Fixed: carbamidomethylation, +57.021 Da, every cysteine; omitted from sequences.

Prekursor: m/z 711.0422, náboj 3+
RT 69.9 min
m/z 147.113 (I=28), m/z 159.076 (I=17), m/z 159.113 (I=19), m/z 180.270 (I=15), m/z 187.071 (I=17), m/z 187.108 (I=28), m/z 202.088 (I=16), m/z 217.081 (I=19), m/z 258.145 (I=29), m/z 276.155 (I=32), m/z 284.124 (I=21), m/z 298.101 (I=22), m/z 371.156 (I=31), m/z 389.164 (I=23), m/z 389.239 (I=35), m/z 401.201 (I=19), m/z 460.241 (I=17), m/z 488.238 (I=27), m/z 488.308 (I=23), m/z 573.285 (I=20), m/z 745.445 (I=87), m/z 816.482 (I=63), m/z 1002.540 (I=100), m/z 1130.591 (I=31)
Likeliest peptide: VSDSVLASEIQGEAGSLVIEK, probability 0.99
Calculated monoisotopic mass: 2130.1056 Da
Error: -0.4 ppm
Explained intensity: 90%
Species: Escherichia coli
Neutral mass: 2130.105 Da
Order not fixed by the main ion series: V1-S2, D3-S4, L6-I10, G12-E13, G15-L17
Fragment matches: 147.113 = y1 | 159.076 = internal AS | 159.113 = a2 | 187.071 = internal GE | 187.108 = b2 | 217.081 = internal SE | 258.145 = y2-18 | 276.155 = y2 | 284.124 = b3-18 | 371.156 = b4-18 | 389.164 = b4 | 389.239 = y3 | 401.201 = internal LASE | 460.241 = a5 | 488.238 = b5 | 488.308 = y4 | 745.445 = y7 | 816.482 = y8 | 1002.540 = y10 | 1130.591 = y11

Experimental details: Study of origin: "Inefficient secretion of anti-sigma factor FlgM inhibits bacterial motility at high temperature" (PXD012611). Sample organism: Escherichia coli. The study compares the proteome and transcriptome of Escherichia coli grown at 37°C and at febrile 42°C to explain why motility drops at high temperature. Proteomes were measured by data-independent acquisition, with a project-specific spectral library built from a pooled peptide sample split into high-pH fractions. Proteins were digested with trypsin. For these measurements the instrument was Q Exactive.